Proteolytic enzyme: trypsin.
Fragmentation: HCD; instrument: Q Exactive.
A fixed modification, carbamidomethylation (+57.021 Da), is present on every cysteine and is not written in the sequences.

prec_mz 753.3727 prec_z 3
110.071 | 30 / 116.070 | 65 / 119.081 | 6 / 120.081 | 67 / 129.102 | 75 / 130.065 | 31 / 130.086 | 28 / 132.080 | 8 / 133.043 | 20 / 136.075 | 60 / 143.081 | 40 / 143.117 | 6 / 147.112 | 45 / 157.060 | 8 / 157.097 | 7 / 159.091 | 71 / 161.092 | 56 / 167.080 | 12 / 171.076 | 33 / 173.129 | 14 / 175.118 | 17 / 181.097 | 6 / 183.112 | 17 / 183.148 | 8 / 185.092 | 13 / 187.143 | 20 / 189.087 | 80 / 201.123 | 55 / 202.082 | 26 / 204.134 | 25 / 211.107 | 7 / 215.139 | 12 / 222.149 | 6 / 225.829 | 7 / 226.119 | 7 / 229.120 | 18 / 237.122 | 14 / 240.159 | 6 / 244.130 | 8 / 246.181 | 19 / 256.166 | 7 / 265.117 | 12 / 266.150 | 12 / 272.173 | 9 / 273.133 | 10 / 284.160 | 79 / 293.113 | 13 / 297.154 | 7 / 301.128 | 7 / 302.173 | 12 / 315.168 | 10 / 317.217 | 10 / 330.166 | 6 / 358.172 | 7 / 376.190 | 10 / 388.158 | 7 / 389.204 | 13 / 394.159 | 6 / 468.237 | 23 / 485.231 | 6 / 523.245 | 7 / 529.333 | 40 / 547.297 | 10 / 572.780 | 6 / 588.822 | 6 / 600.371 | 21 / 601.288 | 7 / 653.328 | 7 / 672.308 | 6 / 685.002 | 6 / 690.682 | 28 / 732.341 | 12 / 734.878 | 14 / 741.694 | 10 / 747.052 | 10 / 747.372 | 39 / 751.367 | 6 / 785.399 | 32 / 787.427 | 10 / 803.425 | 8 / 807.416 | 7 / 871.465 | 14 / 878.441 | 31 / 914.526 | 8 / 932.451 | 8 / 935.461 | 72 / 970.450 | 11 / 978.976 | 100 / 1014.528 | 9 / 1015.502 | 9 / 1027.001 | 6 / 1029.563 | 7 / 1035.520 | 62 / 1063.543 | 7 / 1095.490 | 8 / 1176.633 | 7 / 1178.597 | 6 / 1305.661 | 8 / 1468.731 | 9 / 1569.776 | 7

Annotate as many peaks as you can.
- 978.98: y16++
- 189.09: b2
- 284.16: b3-H2O
- 129.10: y1-H2O
- 935.46: y15++
- 159.09: Imm-W
- 120.08: Imm-F
- 1035.52: y17++
- 136.08: Imm-Y
- 161.09: a2
- 201.12: internal LS
- 147.11: y1
- 529.33: y5
- 747.37: prec-H2O+++
- 171.08: b2-H2O
- 785.40: y13++
- 878.44: y14++
- 130.09: y1-NH3
- 690.68: y17+++
- 202.08: internal SN
- 600.37: y6
- 187.14: internal TL-CO
- 246.18: y2
- 183.11: internal LS-H2O
- 173.13: y3++
- 237.12: internal TY-CO
- 734.88: y12++
- 389.20: b4
- 185.09: internal PS
- 293.11: internal YE
- 167.08: internal PS-H2O
- 265.12: internal TY
- 302.17: b3
- 215.14: internal TL
- 970.45: y16-NH3++
- 273.13: internal NW-CO
- 315.17: internal LSN
- 1468.73: y12
- 244.13: internal DK
- 1305.66: y11
- 157.10: internal PS-CO
- 388.16: internal SNW
- 1176.63: y10
- 301.13: internal NW
- 256.17: y5-H2O++
- 1569.78: y13
- 1029.56: y9
- 297.15: internal LSN-H2O
- 588.82: y10++
- 485.23: b5-H2O
- 394.16: internal TYE
- 1027.00: y17-NH3++
- 672.31: b6-NH3

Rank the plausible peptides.
STLSNWTYEFDKWAPSVVK (prob. 0.99)